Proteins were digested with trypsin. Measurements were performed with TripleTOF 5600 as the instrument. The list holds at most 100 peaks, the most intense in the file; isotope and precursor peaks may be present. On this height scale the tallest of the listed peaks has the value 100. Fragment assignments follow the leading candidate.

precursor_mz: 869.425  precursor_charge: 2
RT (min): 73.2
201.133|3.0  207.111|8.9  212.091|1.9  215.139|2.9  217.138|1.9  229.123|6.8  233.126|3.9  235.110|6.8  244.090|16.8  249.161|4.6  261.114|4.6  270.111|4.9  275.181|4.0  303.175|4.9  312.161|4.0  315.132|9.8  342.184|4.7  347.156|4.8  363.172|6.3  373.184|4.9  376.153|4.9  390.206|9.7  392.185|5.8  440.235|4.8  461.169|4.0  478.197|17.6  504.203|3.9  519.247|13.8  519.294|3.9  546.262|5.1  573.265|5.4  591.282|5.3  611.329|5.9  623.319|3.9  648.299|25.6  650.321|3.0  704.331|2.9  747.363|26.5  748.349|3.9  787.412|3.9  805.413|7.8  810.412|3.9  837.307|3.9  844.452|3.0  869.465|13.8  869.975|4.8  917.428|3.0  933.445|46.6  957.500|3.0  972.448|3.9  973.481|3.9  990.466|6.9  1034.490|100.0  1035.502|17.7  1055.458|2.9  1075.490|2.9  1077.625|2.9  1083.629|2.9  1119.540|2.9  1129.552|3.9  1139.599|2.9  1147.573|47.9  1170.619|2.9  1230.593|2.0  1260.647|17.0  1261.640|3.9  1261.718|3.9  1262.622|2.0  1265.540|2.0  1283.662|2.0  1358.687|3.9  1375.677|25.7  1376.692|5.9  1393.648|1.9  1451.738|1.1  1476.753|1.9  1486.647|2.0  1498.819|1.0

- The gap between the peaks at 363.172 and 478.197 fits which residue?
  It works out to 115.025, which fits aspartate (D) (residue mass 115.027).

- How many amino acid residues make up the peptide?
  14 residues in total.

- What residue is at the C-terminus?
  Arginine, symbol R.

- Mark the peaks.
  y2+ 303.175
y3+ 390.206
y4+ 519.247
y5+ 648.299
y6+ 747.363
y7+ 933.445
y8+ 1034.490
y9+ 1147.573
y10+ 1260.647
y11+ 1375.677
b2+ 235.110
b3+ 363.172
b4+ 478.197
b5+ 591.282
b7+ 805.413
y3-NH3+ 373.184
y9-H2O+ 1129.552
b4-NH3+ 461.169
b5-H2O+ 573.265
b7-H2O+ 787.412
b8-H2O+ 973.481
a2+ 207.111
int LT 215.139
int AQD 315.132
y8+ iso1 1035.502
y10+ iso1 1261.640

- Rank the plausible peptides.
  YAQDLLTWVEESQR
Certainty: confident

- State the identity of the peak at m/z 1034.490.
  The peak at m/z 1034.490 is assigned to y8+, which represents the last 8 residues (TWVEESQR), charge 1+.